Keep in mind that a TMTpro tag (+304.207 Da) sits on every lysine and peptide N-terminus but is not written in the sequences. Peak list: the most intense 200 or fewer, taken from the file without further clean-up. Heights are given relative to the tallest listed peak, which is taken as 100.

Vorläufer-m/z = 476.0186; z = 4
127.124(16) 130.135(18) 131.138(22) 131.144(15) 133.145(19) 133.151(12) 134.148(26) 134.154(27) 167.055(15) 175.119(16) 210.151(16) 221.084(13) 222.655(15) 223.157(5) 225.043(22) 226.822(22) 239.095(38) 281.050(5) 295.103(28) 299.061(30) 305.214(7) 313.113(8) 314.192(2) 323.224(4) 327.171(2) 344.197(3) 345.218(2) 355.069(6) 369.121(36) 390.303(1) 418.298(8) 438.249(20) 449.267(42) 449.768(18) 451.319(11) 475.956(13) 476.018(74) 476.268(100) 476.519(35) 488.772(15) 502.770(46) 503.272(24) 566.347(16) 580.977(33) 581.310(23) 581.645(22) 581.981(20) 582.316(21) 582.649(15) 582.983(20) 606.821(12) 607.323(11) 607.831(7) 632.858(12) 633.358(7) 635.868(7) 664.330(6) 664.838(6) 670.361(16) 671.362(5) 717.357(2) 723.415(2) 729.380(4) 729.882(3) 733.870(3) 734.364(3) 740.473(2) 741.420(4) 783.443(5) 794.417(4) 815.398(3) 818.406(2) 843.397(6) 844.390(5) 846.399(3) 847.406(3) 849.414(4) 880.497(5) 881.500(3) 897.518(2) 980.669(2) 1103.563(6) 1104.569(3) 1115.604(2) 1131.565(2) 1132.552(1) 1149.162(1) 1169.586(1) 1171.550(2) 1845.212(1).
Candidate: LRDGEEPLNELRR - 0.99
PTMs: only the fixed ones | Chemical formula: C74[13C]7H138N24[15N]2O26 | Share of listed intensity explained: 54% | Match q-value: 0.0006 | Stretches of unproven order: G4-E5, P7-L8, N9-E10, L11-R12
Peak annotations:
127.124,reporter
130.135,reporter
131.138,reporter
131.144,reporter
133.145,reporter
133.151,reporter
134.148,reporter
134.154,reporter
175.119,y1
222.655,y3++
223.157,y3++ isotope
305.214,whole tag
314.192,y2-NH3
344.197,y5++
345.218,b3++
390.303,a1
418.298,b1
438.249,b5++
449.267,y7++
449.768,y7++ isotope
476.018,precursor++++
476.268,precursor++++ isotope
476.519,precursor++++ 2nd isotope
502.770,b6++
503.272,b6++ isotope
606.821,y10++
607.323,y10++ isotope
664.330,y11++
670.361,y5-NH3
671.362,y5-NH3 isotope
723.415,PLNELR internal
729.380,b10++
729.882,b10++ isotope
733.870,y12-NH3++
783.443,y6-NH3
880.497,y7-NH3
881.500,y7-NH3 isotope
897.518,y7

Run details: The peptides result from digestion with trypsin. Acquired on Orbitrap Fusion Lumos.